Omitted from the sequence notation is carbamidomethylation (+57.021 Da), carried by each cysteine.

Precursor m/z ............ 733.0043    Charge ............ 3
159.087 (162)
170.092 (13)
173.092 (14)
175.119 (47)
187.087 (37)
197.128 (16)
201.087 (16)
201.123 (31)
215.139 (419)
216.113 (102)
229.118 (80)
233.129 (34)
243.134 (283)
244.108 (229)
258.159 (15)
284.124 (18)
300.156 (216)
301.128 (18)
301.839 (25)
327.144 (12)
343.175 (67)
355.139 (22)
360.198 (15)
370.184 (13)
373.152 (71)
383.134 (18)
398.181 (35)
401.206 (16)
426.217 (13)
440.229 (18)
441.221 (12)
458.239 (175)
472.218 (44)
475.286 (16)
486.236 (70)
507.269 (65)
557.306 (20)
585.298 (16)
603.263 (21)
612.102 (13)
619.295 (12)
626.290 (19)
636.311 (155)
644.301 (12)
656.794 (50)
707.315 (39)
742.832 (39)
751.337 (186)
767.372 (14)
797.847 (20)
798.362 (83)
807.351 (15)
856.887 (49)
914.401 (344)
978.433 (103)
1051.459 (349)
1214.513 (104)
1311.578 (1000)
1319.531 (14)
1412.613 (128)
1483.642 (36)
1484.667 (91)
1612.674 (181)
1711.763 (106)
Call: LEGWVEATPYHYDEFANR - very high, 99%
PTMs: none
Elemental formula: C101H137N25O31
Theoretical neutral mass: 2195.9912 Da
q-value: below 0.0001
From protein: RNA helicase (SMACR_05246, A0A8S8ZUH8)
Location: 67-84
Species: Sordaria macrospora
Stretches of unproven order: L1-E2, A16-N17
Annotated peaks: 173.092 [int(AT)], 175.119 [y1], 201.087 [int(EA)], 201.123 [int(VE-CO)], 215.139 [a2], 216.113 [int(GW-CO)], 229.118 [int(VE)], 243.134 [b2], 244.108 [int(GW)], 300.156 [b3], 301.128 [int(YH)], 343.175 [y3-NH3], 355.139 [int(EGW-H2O)], 360.198 [y3], 373.152 [int(EGW)], 398.181 [int(PYH)], 401.206 [int(VEAT)], 458.239 [a4], 472.218 [int(EGWV)], 486.236 [b4], 507.269 [y4], 557.306 [a5], 585.298 [b5], 636.311 [y5], 751.337 [y6], 767.372 [b7-H2O], 797.847 [y13-H2O++], 914.401 [y7], 1051.459 [y8], 1214.513 [y9], 1311.578 [y10], 1412.613 [y11], 1483.642 [y12], 1711.763 [y14]

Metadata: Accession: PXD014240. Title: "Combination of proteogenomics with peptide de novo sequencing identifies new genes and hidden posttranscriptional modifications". The biological material was derived from Sordaria macrospora. Peptides were generated by digestion with trypsin.